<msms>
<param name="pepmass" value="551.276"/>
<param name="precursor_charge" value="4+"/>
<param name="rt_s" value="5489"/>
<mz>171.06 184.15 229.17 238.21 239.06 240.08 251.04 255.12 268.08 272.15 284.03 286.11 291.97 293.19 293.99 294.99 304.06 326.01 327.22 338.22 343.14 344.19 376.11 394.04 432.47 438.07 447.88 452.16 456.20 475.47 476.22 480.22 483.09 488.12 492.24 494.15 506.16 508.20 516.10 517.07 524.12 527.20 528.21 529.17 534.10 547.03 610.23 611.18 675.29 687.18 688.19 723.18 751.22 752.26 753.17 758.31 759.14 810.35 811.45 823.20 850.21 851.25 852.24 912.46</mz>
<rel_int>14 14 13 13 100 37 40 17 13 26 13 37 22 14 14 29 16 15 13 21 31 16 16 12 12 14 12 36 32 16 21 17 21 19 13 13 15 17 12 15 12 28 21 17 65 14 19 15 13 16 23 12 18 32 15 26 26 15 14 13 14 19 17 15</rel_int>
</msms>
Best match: ARM[Oxidation]GDFGVVDYTSLM[Oxidation]ALAPR, 0.99
Mods: oxidation on M3 and oxidation on M15 | Formula: C95H152N26O30S2 | Share of listed intensity explained: 11% | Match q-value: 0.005 | Order taken from the database: A1-G7, V8-M15, P19-R20
Peak assignments:
ion	m/z
y2	272.15
y3	343.14
b7++	376.11
y4	456.20
y5	527.20
b7	751.22

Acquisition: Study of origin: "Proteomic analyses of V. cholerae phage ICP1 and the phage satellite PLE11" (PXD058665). Species in the dataset: Vibrio cholerae O1 biovar El Tor str. N16961 and Vibrio phage ICP1_2006_E. Conditions of this sample: strain: ICP1_2006_Dha_E deltaCRISPR deltacas2-3; material: purified ICP1 virions; genotype: PLE-negative host; treatment: infection with ICP1_2006_Dha_E deltaCRISPR deltacas2-3 at MOI 2.5. Digestion protease: trypsin. Spectra were recorded on Orbitrap Fusion Lumos using HCD fragmentation. Low-resolution MS/MS; allow 0.5 m/z on fragment masses.